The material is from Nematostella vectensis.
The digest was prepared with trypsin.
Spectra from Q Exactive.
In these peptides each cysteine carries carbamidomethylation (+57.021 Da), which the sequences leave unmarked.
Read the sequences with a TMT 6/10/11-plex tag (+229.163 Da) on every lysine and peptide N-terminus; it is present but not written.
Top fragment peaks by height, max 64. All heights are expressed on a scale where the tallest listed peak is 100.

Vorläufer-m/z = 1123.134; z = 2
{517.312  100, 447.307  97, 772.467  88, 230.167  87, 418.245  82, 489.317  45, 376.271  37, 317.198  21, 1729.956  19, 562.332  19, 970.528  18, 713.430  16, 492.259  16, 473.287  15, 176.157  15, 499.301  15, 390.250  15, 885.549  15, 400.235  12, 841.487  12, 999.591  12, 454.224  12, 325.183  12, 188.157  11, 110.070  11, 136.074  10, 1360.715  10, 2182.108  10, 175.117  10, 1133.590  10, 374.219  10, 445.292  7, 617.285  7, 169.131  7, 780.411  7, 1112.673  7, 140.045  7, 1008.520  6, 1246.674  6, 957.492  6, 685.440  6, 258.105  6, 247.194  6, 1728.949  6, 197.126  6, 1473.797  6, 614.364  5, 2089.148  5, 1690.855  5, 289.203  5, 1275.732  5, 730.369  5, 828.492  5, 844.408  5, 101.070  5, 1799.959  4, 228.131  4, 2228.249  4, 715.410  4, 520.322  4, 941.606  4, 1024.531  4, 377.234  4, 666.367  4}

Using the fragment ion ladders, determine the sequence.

Neutral precursor mass: 2244.253 Da, from m/z 1123.134 at charge 2+.

y series from the C-terminal end, starting value H2O + H+ (19.018):
y1 376.271: +357.253 = K(+229.16)
y2 447.307: +71.036 = A
y3 562.332: +115.025 = D
y5 772.467: +210.135 = a gap that could be L/I + P
y6 885.549: +113.082 = L/I
y7 999.591: +114.042 = N
y8 1112.673: +113.082 = L/I
y9 1275.732: +163.059 = Y
y ion 1728.949: +453.217 = a gap (residues unknown)
Remaining mass between the last y ion and MH+: 516.31 = a gap that could be M + R, after taking off the terminal +229.16

Start at 1.007 (a proton) and follow the b series from the N-terminus:
b1 317.198: +316.191 = S with the terminal +229.16
b2 418.245: +101.047 = T
b3 517.312: +99.067 = V
b4 614.364: +97.052 = P
b5 713.430: +99.066 = V
b6 841.487: +128.057 = Q
b7 970.528: +129.041 = E
b8 1133.590: +163.062 = Y
b9 1246.674: +113.084 = L/I
b10 1360.715: +114.041 = N
b11 1473.797: +113.082 = L/I

That gives STVPVQEYLNL(210.135 Da)DAK; these steps do not settle the rest. Mass does not tell L from I, so L stands for either.

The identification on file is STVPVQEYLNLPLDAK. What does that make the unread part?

Gap 210.135 -> PL (210.137)
The whole peptide comes to 2244.277 Da, against 2244.253 measured.

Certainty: 90%
Marked peaks: 517.312 [b3], 447.307 [y2], 772.467 [y5], 230.167 [cleaved tag], 418.245 [b2], 489.317 [a3], 376.271 [y1], 317.198 [b1], 562.332 [y3], 970.528 [b7], 713.430 [b5], 499.301 [b3-18], 390.250 [a2], 885.549 [y6], 400.235 [b2-18], 841.487 [b6], 999.591 [y7], 454.224 [internal PVQE], 325.183 [internal PVQ], 136.074 [Imm-Y], 1360.715 [b10], 1133.590 [b8], 617.285 [internal PVQEY], 169.131 [internal VP-28], 1112.673 [y8], 1246.674 [b9], 685.440 [a5], 258.105 [internal QE], 1728.949 [y13], 197.126 [internal VP], 1473.797 [b11], 614.364 [b4], 289.203 [a1], 1275.732 [y9], 730.369 [internal PVQEYL], 101.070 [Imm-Q], 228.131 [internal VQ]